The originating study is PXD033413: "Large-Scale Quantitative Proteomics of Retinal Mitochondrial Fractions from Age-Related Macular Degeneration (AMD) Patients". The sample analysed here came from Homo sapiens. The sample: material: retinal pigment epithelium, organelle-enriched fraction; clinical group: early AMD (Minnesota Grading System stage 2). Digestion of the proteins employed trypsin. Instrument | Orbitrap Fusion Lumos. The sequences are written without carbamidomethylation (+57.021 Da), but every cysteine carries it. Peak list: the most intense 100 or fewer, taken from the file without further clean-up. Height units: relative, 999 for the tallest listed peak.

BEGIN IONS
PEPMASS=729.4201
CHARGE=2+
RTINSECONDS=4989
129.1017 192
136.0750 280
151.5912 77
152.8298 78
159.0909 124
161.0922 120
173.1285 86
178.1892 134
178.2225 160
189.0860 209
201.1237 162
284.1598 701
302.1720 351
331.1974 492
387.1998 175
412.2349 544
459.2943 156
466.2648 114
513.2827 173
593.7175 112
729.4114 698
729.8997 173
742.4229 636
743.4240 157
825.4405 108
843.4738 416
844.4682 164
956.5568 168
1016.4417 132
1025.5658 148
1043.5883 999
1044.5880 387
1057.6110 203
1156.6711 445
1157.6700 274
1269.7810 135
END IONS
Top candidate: TSIISLTPWKPSK (0.99)
Modified residues: none | Elemental formula: C68H112N16O19 | Precursor error: -2.3 ppm | Intensity explained: 72% | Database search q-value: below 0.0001 | From protein: Protein EVI2B (EVI2B, P34910) | Location: 267-279 | Measured neutral mass: 1456.826 Da
Assignments:
331.1974  y3
459.2943  y4
742.4229  y6
843.4738  y7
956.5568  y8
1043.5883  y9
1156.6711  y10
189.0860  b2
302.1720  b3
129.1017  y1-18
1025.5658  y9-18
284.1598  b3-18
161.0922  a2
173.1285  SI-28 internal
201.1237  SI internal
412.2349  PWK internal
513.2827  TPWK internal
159.0909  W immonium
743.4240  y6+i
1044.5880  y9+i
1157.6700  y10+i